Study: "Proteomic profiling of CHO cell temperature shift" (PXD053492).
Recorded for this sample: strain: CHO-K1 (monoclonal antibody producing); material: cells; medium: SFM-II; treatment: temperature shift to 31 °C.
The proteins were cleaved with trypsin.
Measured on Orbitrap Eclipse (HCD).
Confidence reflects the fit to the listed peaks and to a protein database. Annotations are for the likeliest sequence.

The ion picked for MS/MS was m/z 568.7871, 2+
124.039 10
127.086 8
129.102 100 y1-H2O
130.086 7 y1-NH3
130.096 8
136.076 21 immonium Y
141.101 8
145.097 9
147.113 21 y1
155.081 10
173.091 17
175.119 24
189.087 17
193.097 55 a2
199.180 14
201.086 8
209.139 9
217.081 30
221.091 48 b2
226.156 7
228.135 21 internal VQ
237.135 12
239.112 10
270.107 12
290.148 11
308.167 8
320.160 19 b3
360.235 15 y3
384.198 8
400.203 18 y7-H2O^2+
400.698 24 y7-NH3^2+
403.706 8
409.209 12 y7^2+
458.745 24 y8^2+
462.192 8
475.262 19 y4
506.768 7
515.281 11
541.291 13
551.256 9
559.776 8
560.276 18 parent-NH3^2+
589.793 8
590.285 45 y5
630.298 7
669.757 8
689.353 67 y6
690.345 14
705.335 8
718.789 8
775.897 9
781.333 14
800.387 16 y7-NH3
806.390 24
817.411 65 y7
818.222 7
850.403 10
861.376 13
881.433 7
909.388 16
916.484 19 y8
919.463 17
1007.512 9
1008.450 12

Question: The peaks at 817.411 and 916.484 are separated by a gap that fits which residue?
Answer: For a gap of 99.073, the match is valine (V), with residue mass 99.068.

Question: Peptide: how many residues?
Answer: Length: 10 residues.

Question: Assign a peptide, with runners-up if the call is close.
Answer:
* GYVQVDDGRK, near certain, 99%

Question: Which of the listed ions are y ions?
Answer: y1, y3, y4, y5, y6, y7 and y8.

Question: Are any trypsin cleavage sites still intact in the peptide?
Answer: 1; cleavage was missed after R9.

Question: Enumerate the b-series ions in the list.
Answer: b2 and b3.

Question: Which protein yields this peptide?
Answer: Arginine--tRNA ligase, cytoplasmic (RARS1, P37880), residues 354 to 363; number of other genes with the same peptide: 1.